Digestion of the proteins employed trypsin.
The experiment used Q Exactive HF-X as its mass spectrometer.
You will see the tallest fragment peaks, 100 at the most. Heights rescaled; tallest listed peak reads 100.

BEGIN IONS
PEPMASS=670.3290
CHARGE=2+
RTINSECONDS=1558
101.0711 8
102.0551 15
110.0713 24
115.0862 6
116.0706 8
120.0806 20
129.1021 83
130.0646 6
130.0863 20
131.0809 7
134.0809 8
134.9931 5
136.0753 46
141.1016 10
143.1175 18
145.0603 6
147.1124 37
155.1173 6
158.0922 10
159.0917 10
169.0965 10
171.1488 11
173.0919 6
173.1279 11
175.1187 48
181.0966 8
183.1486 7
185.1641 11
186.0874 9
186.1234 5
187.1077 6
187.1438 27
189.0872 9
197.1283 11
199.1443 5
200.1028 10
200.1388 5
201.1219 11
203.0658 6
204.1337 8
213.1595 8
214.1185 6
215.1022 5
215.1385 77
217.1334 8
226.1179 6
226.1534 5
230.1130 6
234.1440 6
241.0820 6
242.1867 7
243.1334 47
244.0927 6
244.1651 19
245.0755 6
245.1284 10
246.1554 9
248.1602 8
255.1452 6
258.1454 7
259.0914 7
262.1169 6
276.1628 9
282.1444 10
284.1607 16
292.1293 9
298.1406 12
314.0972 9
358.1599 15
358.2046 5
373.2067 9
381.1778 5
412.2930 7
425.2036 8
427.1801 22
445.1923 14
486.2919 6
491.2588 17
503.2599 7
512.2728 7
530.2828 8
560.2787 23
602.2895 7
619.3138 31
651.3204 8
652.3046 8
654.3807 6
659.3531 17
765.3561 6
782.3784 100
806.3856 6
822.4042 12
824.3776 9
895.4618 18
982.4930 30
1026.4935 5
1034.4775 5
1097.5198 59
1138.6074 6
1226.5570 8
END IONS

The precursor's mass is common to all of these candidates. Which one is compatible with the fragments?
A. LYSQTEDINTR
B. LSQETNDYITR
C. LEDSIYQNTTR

It's C: LEDSIYQNTTR. b and y ions matched in the spectrum: 3 for A, 4 for B and 12 for C.

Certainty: almost certain, 99%
Peak annotations: 175.12 y1, 276.16 y2, 491.26 y4, 619.31 y5, 782.38 y6, 895.46 y7, 982.49 y8, 1097.52 y9, 1226.56 y10, 243.13 b2, 358.16 b3, 445.19 b4, 158.09 y1-NH3, 602.29 y5-NH3, 765.36 y6-NH3, 427.18 b4-H2O, 215.14 a2, 173.13 int(SI-CO), 201.12 int(SI), 203.07 int(DS), 245.08 int(ED), 292.13 int(YQ), 101.07 imm Q, 102.06 imm E, 136.08 imm Y